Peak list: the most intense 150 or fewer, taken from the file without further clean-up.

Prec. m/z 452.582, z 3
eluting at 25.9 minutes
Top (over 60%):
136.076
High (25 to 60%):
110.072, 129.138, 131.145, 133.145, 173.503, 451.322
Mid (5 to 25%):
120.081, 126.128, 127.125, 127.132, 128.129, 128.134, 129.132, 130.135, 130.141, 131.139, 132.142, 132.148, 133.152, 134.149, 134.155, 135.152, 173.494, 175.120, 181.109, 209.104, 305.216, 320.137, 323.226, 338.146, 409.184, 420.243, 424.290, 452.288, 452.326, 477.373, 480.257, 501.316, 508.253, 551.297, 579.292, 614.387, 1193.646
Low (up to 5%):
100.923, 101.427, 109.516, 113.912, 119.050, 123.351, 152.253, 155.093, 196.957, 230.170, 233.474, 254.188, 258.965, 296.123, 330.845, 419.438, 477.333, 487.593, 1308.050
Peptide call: HAEAVAYYK(tmtpro) (confidence 0.99)
PTMs: a TMTpro tag on K9; Elemental formula: C57[13C]7H95N13[15N]2O17; Monoisotopic mass: 1354.7206 Da; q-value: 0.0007; From protein: Small glutamine-rich tetratricopeptide repeat-containing protein alpha (Sgta, Q8BJU0); Position in protein: 176-184; Species: Mus musculus
Ion assignments: 110.072 [imm. H]; 126.128 [tag reporter]; 127.125 [tag reporter]; 127.132 [tag reporter]; 128.129 [tag reporter]; 128.134 [tag reporter]; 129.132 [tag reporter]; 129.138 [tag reporter]; 130.135 [tag reporter]; 130.141 [tag reporter]; 131.139 [tag reporter]; 131.145 [tag reporter]; 132.142 [tag reporter]; 132.148 [tag reporter]; 133.145 [tag reporter]; 133.152 [tag reporter]; 134.149 [tag reporter]; 134.155 [tag reporter]; 135.152 [tag reporter]; 136.076 [imm. Y]; 181.109 [a2]; 209.104 [b2]; 305.216 [whole tag]; 320.137 [b3-H2O]; 338.146 [b3]; 409.184 [b4]; 480.257 [a5]; 508.253 [b5]; 551.297 [a6]; 579.292 [b6]; 614.387 [y2]

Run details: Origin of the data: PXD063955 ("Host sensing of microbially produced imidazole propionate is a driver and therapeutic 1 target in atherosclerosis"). The specimen is from Mus musculus. Protease: trypsin. The instrument was Orbitrap Fusion, and the fragmentation method was HCD.